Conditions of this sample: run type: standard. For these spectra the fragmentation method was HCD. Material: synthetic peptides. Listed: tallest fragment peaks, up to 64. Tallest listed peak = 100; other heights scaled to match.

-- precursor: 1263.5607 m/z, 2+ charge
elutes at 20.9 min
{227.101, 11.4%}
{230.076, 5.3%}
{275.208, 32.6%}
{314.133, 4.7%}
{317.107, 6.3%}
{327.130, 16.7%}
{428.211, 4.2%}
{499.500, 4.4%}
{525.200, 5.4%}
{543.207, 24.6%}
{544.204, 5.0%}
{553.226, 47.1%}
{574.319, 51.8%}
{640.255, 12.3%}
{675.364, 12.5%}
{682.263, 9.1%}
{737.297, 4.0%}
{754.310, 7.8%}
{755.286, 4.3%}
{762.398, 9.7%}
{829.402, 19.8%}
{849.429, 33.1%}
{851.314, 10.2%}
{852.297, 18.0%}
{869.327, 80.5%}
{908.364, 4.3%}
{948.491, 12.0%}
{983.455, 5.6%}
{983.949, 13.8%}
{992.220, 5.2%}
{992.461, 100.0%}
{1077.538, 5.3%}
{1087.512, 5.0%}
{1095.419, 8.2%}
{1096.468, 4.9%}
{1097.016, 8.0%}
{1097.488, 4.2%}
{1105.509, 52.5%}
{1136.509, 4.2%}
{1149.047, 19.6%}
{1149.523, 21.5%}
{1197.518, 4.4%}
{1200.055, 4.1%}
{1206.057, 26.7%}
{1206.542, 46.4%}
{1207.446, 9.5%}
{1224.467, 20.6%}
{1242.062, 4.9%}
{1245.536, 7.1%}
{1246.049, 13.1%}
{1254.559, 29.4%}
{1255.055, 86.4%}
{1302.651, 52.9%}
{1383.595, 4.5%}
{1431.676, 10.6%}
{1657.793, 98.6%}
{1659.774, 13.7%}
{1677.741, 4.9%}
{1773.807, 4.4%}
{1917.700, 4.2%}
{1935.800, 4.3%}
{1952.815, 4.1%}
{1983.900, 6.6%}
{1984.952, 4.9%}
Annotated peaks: y2 at 275.208, y5 at 574.319, y6 at 675.364, y7 at 762.398, y8 at 849.429, y9 at 948.491, y10 at 1077.538, y12 at 1302.651, y13 at 1431.676, y15 at 1657.793, y15 2+ at 829.402, y18 at 1983.900, y18 2+ at 992.461, y20 2+ at 1105.509, y21 2+ at 1149.047, y22 2+ at 1206.057, b2 at 230.076, b3 at 317.107, b5 at 543.207, b6 at 640.255, b7 at 754.310, b8 at 869.327, b10 at 1095.419, b11 at 1224.467, b18 at 1952.815, y18-H2O 2+ at 983.455, y18-NH3 2+ at 983.949, y20-NH3 2+ at 1097.016, y22-NH3 2+ at 1197.518, b5-H2O at 525.200, b8-H2O at 851.314, b8-NH3 at 852.297, b11-NH3 at 1207.446, b18-NH3 at 1935.800, prec-H2O 2+ at 1254.559, prec-NH3 2+ at 1255.055, int(PE) at 227.101, int(SPE) at 314.133, int(PND) at 327.130, int(PSDK) at 428.211, int(PEPND) at 553.226, int(PNDPEE) at 682.263
Candidate: DNSPEPNDPEEPQEVSSTPSDKK
Probability correct: 99%
Mods: none
Calculated monoisotopic mass: 2525.1041 Da
Precursor error: +1.1 ppm
Matched intensity: 85%
Cleavages seen: 16 of 22
Residues whose order the peaks leave open: P4-E5, P9-E10, P12-Q13, P19-D21